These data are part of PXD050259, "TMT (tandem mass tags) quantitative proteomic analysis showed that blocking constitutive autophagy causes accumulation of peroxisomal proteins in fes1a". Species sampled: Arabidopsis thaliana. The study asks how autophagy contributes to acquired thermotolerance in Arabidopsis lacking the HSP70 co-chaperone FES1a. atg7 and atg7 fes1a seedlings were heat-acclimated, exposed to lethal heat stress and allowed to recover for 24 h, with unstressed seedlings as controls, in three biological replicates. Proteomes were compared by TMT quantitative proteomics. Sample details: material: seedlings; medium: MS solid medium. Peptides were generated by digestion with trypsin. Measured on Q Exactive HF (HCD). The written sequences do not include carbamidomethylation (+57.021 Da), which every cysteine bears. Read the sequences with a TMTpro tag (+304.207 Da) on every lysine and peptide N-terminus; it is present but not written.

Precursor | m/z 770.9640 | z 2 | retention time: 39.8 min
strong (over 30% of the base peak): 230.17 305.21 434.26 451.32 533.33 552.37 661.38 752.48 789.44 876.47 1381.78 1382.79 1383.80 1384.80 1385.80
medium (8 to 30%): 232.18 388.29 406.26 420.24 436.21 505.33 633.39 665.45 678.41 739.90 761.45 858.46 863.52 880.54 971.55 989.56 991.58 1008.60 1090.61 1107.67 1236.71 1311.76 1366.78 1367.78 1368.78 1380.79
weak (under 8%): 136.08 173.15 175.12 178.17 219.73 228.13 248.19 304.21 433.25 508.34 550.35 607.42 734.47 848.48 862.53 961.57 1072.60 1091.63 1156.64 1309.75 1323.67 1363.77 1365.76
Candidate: EVQQSLTK, 0.99
Precursor error: +1.1 ppm
Matched intensity: 57%
Ions assigned: 434.26 [b1], 552.37 [y2], 451.32 [y1], 533.33 [b2], 661.38 [b3], 789.44 [b4], 752.48 [y4], 876.47 [b5], 305.21 [whole tag], 989.56 [b6], 665.45 [y3], 880.54 [y5], 1090.61 [b7], 406.26 [a1], 1008.60 [y6], 1107.67 [y7], 505.33 [a2], 991.58 [y6-NH3], 858.46 [b5-H2O], 971.55 [b6-H2O], 761.45 [a4], 863.52 [y5-NH3], 633.39 [a3], 961.57 [a6], 848.48 [a5], 228.13 [internal VQ], 1072.60 [b7-H2O], 862.53 [y5-H2O], 734.47 [y4-H2O]